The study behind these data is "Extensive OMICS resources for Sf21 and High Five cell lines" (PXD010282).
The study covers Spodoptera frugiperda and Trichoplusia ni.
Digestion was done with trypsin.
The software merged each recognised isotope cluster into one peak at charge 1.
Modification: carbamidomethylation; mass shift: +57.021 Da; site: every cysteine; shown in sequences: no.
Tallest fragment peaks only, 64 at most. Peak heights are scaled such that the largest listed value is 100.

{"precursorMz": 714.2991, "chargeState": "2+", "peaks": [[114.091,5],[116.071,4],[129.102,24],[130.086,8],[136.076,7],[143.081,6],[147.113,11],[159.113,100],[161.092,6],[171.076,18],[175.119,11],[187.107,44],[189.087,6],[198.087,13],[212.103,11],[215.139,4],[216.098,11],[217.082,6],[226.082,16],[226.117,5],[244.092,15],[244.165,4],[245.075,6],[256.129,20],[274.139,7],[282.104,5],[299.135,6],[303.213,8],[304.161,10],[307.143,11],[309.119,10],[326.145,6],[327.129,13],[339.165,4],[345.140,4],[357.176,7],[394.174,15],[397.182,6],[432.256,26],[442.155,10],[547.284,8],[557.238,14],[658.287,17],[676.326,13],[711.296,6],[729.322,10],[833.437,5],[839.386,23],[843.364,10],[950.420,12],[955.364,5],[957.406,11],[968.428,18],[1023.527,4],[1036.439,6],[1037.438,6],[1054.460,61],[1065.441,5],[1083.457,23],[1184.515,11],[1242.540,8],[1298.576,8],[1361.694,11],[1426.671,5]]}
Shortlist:
1) [+27.9949]-NTTDEYEDERK	fairly confident
Matched intensity: 33%
Bonds covered: 9 of 10
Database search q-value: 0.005
Precursor neutral mass: 1426.584 Da
Residues whose order the peaks leave open: N1-T2
Annotated peaks:
m/z 432.26: y3
m/z 129.10: y1-H2O
m/z 839.39: y6
m/z 1083.46: y8
m/z 968.43: y7
m/z 226.08: b2-H2O
m/z 244.09: b2
m/z 327.13: b3-H2O
m/z 676.33: y5
m/z 950.42: y7-H2O
m/z 216.10: a2
m/z 147.11: y1
m/z 1184.52: y9
m/z 442.16: b4-H2O
m/z 547.28: y4
m/z 303.21: y2
m/z 130.09: y1-NH3
m/z 136.08: Y immonium
m/z 1065.44: y8-H2O
m/z 345.14: b3